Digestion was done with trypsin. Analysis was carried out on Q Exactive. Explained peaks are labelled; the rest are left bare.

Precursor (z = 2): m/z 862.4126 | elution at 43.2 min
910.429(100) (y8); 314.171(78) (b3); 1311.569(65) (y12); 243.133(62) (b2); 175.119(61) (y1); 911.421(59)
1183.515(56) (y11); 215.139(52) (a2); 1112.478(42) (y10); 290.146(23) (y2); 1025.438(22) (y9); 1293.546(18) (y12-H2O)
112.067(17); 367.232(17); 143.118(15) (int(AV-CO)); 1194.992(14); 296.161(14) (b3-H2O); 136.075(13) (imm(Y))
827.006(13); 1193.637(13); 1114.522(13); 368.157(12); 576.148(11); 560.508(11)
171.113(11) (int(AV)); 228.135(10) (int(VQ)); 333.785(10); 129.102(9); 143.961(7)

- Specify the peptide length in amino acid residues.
  Peptide length = 16 residues.

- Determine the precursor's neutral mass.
  1722.811 Da [(m/z − 1.00728) × 2].

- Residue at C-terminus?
  Arginine, R.

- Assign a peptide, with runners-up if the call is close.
  ELAVQASN[+0.9840]GIYSAEDR, 0.95

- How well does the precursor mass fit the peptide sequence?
  From the calculated m/z, 862.4103, an error of +2.7 ppm follows.

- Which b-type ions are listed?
  b2 and b3.

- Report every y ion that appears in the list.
  y1, y2, y8, y9, y10, y11 and y12.

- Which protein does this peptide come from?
  Flagellin (HMPREF9195_00384, A0AA87NTH9, Treponema medium), residues 92 to 107; the same sequence is also encoded elsewhere (other genes: 1).